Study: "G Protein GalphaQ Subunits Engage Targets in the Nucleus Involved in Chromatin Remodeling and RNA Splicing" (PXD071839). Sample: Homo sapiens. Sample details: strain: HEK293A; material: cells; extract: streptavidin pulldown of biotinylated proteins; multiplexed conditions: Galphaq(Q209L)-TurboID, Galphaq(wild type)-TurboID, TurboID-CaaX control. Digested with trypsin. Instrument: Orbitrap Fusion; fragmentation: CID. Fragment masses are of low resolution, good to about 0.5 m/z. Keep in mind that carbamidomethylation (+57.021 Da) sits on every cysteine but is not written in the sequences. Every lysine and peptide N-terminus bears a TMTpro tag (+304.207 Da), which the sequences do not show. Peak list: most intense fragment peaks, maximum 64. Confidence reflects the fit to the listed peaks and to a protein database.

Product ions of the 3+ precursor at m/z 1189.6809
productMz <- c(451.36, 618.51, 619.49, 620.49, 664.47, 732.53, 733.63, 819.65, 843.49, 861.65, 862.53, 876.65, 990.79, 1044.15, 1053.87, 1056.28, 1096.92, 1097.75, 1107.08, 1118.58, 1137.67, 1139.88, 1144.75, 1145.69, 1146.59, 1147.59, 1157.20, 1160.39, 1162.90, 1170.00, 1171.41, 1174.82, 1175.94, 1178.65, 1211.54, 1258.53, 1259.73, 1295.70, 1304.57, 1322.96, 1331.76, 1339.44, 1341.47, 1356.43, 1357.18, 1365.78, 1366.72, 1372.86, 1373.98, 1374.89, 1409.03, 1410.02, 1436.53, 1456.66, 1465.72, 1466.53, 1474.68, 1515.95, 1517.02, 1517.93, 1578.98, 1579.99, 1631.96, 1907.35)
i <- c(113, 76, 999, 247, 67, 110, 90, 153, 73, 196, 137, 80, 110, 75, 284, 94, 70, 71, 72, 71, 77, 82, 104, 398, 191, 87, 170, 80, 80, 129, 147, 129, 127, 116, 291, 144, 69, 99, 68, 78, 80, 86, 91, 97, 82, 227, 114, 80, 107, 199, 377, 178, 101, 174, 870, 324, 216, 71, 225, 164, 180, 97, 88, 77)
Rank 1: FLVVLNFGDVGLSAGLQ(deam)ASDLPASASLPAK
Estimated confidence: 55%
Could also be: FLVVLNFGDVGLSAGLQASDLPASASLPAK selected as M+1, 15%
Measured neutral mass: 3566.021 Da
Assignments under the best match: 451.36 y1 | 619.49 y3 | 620.49 y3 isotope | 664.47 b3 | 732.53 y4 | 819.65 y5 | 876.65 b5 | 990.79 b6 | 1097.75 b19²⁺ | 1137.67 b7 | 1145.69 y9 | 1146.59 y9 isotope | 1211.54 b21²⁺ | 1295.70 b23²⁺ | 1339.44 b24²⁺ | 1365.78 b25-H2O²⁺ | 1373.98 y11 | 1374.89 b25²⁺ | 1409.03 b10 | 1410.02 b10 isotope | 1465.72 b11 or b27-H2O²⁺ | 1474.68 b27²⁺ | 1578.98 b12 | 1579.99 b12 isotope | 1907.35 b16